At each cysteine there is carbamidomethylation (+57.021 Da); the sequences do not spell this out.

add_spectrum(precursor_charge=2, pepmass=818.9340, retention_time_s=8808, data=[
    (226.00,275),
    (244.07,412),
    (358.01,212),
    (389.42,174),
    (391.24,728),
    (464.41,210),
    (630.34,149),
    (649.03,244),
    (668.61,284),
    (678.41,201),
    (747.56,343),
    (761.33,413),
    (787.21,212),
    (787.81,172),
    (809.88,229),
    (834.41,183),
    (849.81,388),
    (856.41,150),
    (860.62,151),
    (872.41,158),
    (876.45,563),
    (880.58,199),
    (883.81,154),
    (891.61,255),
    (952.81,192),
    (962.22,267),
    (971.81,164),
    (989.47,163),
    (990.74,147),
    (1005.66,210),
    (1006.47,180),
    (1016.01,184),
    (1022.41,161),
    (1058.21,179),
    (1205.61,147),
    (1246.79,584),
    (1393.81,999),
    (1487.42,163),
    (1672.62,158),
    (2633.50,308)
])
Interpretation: IGAAGMFIEDQLFPK
Probability correct: 90%
Modifications: none
Elemental formula: C76H117N17O21S
Monoisotopic mass: 1635.8331 Da
Explained intensity: 46%
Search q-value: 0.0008
Protein's organism: Desulfonema magnum
Residues whose order the peaks leave open: I1-F7, Q11-L12, P14-K15
Peaks accounted for: y2 244.07 | y3 391.24 | b7-H2O 630.34 | y6 747.56 | b8 761.33 | prec-H2O²⁺ 809.88 | b9-H2O 872.41 | y7 876.45 | y8 989.47 | b10 1005.66 | b12 1246.79 | b13 1393.81

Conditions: Species sampled: Desulfonema magnum str. Montpellier. Peptides were generated by digestion with trypsin. Spectrometer: Bruker Daltonics amaZon series. Fragment m/z values are accurate only to about 0.5.